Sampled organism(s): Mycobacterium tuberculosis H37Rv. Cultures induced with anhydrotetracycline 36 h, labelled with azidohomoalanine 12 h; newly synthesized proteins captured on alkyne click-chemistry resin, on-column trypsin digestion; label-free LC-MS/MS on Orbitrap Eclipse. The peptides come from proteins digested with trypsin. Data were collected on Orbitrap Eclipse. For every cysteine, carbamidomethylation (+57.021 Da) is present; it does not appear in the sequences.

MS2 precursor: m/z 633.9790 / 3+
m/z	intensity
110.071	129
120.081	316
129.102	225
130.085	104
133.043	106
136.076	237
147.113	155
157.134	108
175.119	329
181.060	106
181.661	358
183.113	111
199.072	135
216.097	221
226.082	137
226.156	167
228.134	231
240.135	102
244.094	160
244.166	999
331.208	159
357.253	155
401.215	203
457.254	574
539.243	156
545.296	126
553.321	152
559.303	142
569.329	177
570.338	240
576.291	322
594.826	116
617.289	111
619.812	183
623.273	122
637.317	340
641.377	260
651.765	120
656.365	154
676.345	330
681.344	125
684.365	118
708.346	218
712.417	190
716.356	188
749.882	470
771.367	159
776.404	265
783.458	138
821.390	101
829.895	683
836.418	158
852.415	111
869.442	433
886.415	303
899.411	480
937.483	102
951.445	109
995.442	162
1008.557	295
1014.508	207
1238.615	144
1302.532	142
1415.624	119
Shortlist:
1) AMHAQPVSELQAPAMYR (confidence 0.90)
Monoisotopic mass: 1898.9131 Da | Precursor mass error: +1.1 ppm | Intensity explained: 14% | Cleavages seen: 7 of 16 | Source protein: Protease HtpX homolog (htpX, P9WHS5) | Protein positions: 60-76 | Residues whose order the peaks leave open: A1-Q5, P6-E9, P13-A14, M15-Y16
Labelled peaks:
110.071	129	H immonium
120.081	316	?
129.102	225	?
130.085	104	?
133.043	106	?
136.076	237	Y immonium
147.113	155	?
157.134	108	?
175.119	329	y1
181.060	106	?
181.661	358	?
183.113	111	?
199.072	135	?
216.097	221	?
226.082	137	?
226.156	167	?
228.134	231	?
240.135	102	?
244.094	160	?
244.166	999	?
331.208	159	?
357.253	155	?
401.215	203	?
457.254	574	?
539.243	156	b5
545.296	126	?
553.321	152	?
559.303	142	?
569.329	177	?
570.338	240	?
576.291	322	?
594.826	116	?
617.289	111	?
619.812	183	?
623.273	122	?
637.317	340	y5
641.377	260	?
651.765	120	?
656.365	154	?
676.345	330	?
681.344	125	y12 2+
684.365	118	?
708.346	218	y6
712.417	190	?
716.356	188	b14 2+
749.882	470	?
771.367	159	?
776.404	265	?
783.458	138	?
821.390	101	?
829.895	683	?
836.418	158	y7
852.415	111	?
869.442	433	?
886.415	303	?
899.411	480	?
937.483	102	?
951.445	109	b9
995.442	162	?
1008.557	295	?
1014.508	207	?
1238.615	144	?
1302.532	142	?
1415.624	119	?
Likely co-fragmented peptide: NECFLSHKDDSPDLPK, 3+, precursor 634.63. Ions: y1 147.113, b2 244.094, y2 244.166, y3 357.253, y5 569.329, y6 656.365, y8 886.415, y9 1014.508